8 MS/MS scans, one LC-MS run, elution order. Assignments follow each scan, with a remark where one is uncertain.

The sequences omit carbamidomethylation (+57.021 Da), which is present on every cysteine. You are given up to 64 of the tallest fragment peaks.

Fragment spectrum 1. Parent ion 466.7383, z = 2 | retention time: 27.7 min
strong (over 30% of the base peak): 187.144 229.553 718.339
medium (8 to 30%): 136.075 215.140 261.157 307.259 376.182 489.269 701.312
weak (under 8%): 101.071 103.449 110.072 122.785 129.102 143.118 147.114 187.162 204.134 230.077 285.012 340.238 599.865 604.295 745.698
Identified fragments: y1 at 147.11 | y2 at 204.13 | y3 at 261.16 | y4 at 376.18 | y5 at 489.27 | y6 at 604.30 | y7 at 718.34 | b2 at 215.14 | y1-H2O at 129.10 | y7-NH3 at 701.31 | a2 at 187.14 | internal ND at 230.08
Match: TLNDLDGGK (99%)

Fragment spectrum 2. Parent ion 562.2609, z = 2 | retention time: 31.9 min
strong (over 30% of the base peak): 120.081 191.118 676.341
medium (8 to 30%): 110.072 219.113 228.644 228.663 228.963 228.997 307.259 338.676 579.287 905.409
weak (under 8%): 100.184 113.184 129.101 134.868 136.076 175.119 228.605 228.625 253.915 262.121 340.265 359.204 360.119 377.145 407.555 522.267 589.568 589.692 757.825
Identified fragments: y1 at 175.12 | y3 at 359.20 | y4 at 522.27 | y5 at 579.29 | y6 at 676.34 | y6++ at 338.68 | y8 at 905.41 | b2 at 219.11 | a2 at 191.12 | internal FN at 262.12 | internal FND at 377.15 | immonium F at 120.08 | immonium Y at 136.08
Match: AFNDPGYSPR (99%)

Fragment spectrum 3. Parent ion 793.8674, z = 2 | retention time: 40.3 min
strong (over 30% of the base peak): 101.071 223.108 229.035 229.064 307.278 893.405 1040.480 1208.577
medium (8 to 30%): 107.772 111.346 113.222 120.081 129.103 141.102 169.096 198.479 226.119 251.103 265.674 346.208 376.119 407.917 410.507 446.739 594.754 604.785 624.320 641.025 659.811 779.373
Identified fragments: y3 at 346.21 | y8 at 779.37 | y10 at 893.41 | y11 at 1040.48 | y13 at 1208.58 | y13++ at 604.79 | b2 at 251.10 | y1-H2O at 129.10 | y14-H2O++ at 659.81 | a2 at 223.11 | internal PA-CO at 141.10 | internal PA at 169.10 | internal QP at 226.12 | immonium Q at 101.07 | immonium F at 120.08
Match: SYQPAFGGGGFGDAQK (90%)

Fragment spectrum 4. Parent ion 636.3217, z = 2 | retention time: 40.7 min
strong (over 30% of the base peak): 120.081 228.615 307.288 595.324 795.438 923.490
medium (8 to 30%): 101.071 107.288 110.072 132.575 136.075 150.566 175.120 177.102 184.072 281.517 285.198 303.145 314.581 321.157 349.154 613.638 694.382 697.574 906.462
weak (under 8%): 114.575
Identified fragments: y1 at 175.12 | y5 at 595.32 | y6 at 694.38 | y7 at 795.44 | y8 at 923.49 | b4 at 349.15 | y2-NH3 at 321.16 | y8-NH3 at 906.46 | b3-H2O at 184.07 | immonium Q at 101.07 | immonium F at 120.08 | immonium Y at 136.08
Match: GSGFQTVSGLYR (90%)

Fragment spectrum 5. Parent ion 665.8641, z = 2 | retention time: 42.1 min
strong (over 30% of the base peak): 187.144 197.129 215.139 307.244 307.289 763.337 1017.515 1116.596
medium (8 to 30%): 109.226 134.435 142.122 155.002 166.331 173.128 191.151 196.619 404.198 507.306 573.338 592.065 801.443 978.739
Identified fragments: y5 at 573.34 | y7 at 801.44 | y9 at 1017.52 | y10 at 1116.60 | b2 at 215.14 | b2-H2O at 197.13 | a2 at 187.14
Match: ITVSEDLNALQK (90%)

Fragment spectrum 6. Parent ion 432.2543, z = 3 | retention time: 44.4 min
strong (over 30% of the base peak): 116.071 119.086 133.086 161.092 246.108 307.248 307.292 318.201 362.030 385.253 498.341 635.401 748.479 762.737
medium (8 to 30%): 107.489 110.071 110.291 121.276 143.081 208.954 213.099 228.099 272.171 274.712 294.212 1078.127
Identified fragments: y2 at 272.17 | y3 at 385.25 | y4 at 498.34 | y5 at 635.40 | y5++ at 318.20 | y6 at 748.48 | a2 at 161.09 | internal SSA-H2O at 228.10 | internal SSA at 246.11 | immonium H at 110.07
Match: STSSALLHLLPR (90%)

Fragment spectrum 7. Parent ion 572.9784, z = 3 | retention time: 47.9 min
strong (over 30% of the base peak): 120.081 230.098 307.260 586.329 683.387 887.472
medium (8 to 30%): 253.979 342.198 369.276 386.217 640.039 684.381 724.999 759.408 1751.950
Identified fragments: y3 at 386.22 | y5 at 586.33 | y6 at 683.39 | y6++ at 342.20 | b7 at 759.41 | b8 at 887.47 | immonium F at 120.08
Match: VDRLGFAQFPSLPNR (90%)

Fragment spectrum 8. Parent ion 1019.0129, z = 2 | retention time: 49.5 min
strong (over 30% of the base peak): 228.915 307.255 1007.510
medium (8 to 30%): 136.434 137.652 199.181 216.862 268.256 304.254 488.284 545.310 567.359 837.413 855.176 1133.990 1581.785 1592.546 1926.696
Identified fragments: y4 at 488.28 | y5 at 545.31 | y7 at 837.41 | y9 at 1007.51 | a2 at 199.18
Match: IITGSEDNTVGIYEGPPFK (60%); or something unlisted (40%)

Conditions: The material is from Ixodes ricinus. Pooled ticks were crushed in PBS with protease inhibitor, then reduced, alkylated and cleaned by SP3. Trypsin/Lys-C digest; nano C18 LC with a 66 min gradient; Q Exactive data-dependent acquisition, top 12. Recorded for this sample: material: whole tick protein extract (pooled ticks). Proteins were proteolysed with trypsin. Run on Q Exactive HF, fragmented with HCD.